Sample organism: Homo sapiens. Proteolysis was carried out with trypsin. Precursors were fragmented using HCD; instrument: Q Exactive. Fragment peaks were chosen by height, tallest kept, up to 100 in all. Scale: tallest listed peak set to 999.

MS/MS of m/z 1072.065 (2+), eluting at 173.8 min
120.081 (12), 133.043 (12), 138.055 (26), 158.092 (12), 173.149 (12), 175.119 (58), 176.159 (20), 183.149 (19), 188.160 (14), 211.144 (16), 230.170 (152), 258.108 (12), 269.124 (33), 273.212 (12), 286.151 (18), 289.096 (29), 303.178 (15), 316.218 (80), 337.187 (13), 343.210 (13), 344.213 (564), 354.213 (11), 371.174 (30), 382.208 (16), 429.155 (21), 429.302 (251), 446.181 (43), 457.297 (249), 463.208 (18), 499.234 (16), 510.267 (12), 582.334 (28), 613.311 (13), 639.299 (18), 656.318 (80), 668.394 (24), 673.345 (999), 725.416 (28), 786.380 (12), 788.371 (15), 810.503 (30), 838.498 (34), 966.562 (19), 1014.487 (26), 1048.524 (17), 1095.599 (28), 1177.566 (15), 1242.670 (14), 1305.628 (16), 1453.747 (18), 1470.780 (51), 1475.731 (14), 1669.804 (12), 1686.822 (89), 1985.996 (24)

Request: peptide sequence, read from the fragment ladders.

A precursor at m/z 1072.065 with charge 2+ means a neutral mass of 2142.115 Da.

Stepping through the y ions from the C-terminus, beginning from water plus a proton (19.018):
y1 175.119: +156.101 = R
y2 303.178: +128.059 = Q
y3 463.208: +160.030 = C(+57.02)
y5 673.345: +210.137 = a gap that fits L/I + P (order open)
y6 788.371: +115.026 = D
y8 1048.524: +260.153 = a gap that fits F + L/I (order open)
y9 1177.566: +129.042 = E
y10 1305.628: +128.062 = Q
y12 1475.731: +170.103 = a gap that fits A + V, or G + L/I (order open)
y14 1686.822: +211.091 = a gap that fits N + P (order open)
Between the last y ion and the whole peptide (MH+): 456.30 = a gap that fits A + R, or L/I + N, or Q + V, after taking off the terminal +229.16 (order open)

The b series is read from the N-terminus and starts from a proton (1.007):
b1 344.213: +343.206 = N with the terminal +229.16
b2 457.297: +113.084 = L/I
b4 668.394: +211.097 = a gap that fits N + P (order open)
b5 725.416: +57.022 = G
b6 838.498: +113.082 = L/I
b7 966.562: +128.064 = Q
b8 1095.599: +129.037 = E
b9 1242.670: +147.071 = F
b11 1470.780: +228.110 = a gap that fits D + L/I, or E + V, or M + P (order open)

Given the precursor mass, the b ion at 1242.670 and the y ion at 788.371 break bonds that are 113.09 apart: L/I

Partial sequence: [+229.1629]-NL<gap 211.097>GLQEFLD<gap 210.137>C[+57.0215]QR. Read L as L or I.

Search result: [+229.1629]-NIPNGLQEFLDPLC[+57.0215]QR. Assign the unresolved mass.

The gap of 211.097 is PN, calculated 211.096.
The gap of 210.137 is PL, calculated 210.137.
Whole peptide: calculated 2142.109 Da, measured 2142.115.

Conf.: confident, 99%
Interpreted peaks: {"120.081": "imm(F)", "133.043": "imm(C(cam))", "158.092": "y1-17", "175.119": "y1", "183.149": "IP-28 internal", "211.144": "IP internal", "230.170": "tag ion", "258.108": "QE internal", "269.124": "PNG internal", "286.151": "y2-17", "289.096": "C[+57.0215]Q internal", "303.178": "y2", "316.218": "a1", "344.213": "b1", "371.174": "PLC[+57.0215] internal", "382.208": "IPNG internal", "429.302": "a2", "446.181": "y3-17", "457.297": "b2", "463.208": "y3", "499.234": "PLC[+57.0215]Q internal", "510.267": "PNGLQ internal", "656.318": "y5-17", "668.394": "b4", "673.345": "y5", "725.416": "b5", "786.380": "y13-18(2+)", "788.371": "y6", "810.503": "a6", "838.498": "b6", "966.562": "b7", "1048.524": "y8", "1095.599": "b8", "1177.566": "y9", "1242.670": "b9", "1305.628": "y10", "1453.747": "b11-17", "1470.780": "b11", "1475.731": "y12", "1669.804": "y14-17", "1686.822": "y14"}